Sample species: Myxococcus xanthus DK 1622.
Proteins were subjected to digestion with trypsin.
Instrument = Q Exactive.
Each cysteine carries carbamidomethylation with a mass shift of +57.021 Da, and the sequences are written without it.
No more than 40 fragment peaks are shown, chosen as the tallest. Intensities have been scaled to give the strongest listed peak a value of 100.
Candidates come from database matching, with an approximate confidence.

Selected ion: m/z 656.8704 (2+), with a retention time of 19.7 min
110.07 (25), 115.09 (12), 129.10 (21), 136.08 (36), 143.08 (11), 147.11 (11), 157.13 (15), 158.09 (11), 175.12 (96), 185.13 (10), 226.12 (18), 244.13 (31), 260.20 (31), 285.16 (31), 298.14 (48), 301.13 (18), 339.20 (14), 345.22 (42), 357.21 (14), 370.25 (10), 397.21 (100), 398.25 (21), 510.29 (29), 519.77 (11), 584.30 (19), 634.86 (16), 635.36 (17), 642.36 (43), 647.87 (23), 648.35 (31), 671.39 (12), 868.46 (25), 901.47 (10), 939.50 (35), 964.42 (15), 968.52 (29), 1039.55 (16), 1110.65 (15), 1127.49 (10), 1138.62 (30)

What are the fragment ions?
175.12 = y1+; 345.22 = y3+; 642.36 = y6+; 143.08 = b2+; 244.13 = b3+; 357.21 = b4+; 671.39 = b7+; 968.52 = b10+; 1039.55 = b11+; 1138.62 = b12+; 158.09 = y1-NH3+; 868.46 = y8-NH3+; 939.50 = y9-NH3+; 226.12 = b3-H2O+; 339.20 = b4-H2O+; 115.09 = a2+; 647.87 = p-H2O++; 157.13 = internal LA-CO; 185.13 = internal LA; 298.14 = internal PAE

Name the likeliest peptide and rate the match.
AATLASRPAEAVR
Estimated probability: 0.99

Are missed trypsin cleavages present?
No.

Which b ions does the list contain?
b2, b3, b4, b7, b10, b11 and b12.

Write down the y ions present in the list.
y1, y3 and y6.

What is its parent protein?
Enoyl-CoA hydratase/isomerase family protein (MXAN_7157, Q1CWF3), residues 191 to 203.